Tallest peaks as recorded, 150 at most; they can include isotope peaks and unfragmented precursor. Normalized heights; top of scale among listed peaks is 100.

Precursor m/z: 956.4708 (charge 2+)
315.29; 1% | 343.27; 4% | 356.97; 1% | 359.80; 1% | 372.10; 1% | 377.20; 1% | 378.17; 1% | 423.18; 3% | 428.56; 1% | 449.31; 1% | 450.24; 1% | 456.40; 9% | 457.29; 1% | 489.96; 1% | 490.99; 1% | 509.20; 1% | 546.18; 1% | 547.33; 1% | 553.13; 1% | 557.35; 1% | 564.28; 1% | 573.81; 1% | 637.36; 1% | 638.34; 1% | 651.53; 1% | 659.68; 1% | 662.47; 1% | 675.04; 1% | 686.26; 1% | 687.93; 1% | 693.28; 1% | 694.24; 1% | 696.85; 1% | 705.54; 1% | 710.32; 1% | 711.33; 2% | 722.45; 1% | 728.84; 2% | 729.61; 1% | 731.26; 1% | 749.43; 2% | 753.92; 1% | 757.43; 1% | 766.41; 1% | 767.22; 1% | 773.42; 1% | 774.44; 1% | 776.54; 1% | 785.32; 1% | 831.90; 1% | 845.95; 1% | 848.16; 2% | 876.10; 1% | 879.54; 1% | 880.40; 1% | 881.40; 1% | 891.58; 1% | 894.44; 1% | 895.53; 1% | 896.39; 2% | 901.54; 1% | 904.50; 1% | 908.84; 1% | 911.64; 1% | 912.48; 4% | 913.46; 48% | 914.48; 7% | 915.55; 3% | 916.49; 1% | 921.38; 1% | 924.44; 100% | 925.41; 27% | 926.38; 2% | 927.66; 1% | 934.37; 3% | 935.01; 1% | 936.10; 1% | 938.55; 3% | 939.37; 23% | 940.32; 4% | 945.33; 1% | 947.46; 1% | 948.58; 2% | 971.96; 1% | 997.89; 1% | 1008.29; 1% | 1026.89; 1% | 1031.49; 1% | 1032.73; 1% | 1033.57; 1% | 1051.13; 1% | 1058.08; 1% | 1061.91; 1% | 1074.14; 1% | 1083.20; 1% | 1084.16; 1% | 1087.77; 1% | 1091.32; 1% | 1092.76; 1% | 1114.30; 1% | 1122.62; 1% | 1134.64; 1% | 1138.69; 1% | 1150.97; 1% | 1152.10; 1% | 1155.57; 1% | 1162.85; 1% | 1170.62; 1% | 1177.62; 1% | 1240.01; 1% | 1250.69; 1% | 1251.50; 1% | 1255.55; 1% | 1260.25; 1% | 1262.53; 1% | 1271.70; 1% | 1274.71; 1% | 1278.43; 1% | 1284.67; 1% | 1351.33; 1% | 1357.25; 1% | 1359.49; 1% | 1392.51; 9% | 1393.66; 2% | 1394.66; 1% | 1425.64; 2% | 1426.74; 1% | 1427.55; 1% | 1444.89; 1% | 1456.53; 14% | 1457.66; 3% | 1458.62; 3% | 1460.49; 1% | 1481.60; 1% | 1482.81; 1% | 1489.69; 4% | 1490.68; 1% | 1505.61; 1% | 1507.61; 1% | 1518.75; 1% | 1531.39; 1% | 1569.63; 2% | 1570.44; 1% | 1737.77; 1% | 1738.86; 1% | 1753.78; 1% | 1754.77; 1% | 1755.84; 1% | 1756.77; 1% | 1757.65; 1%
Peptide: (tmt)-IIPGFM(ox)C(nem)QGGDFTR, probability 90%
Elemental formula: C82[13C]4H131N20[15N]O24S2
Precursor error: +2.5 ppm
Backbone bonds with an ion: 3 of 13
Taxon: Mus musculus
Order taken from the database: P3-D11, F12-R14
Ions assigned: 343.27 is b1, 423.18 is y3, 456.40 is b2, 457.29 is b2 isotope, 1456.53 is y12, 1457.66 is y12 isotope, 1489.69 is b11, 1490.68 is b11 isotope, 1569.63 is y13, 1570.44 is y13 isotope

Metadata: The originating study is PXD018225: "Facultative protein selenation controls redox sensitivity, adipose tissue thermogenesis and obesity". Organism: Mus musculus. The digest was prepared with trypsin. Setup: LTQ Orbitrap Velos, CID. Fragment masses are of low resolution, good to about 0.5 m/z.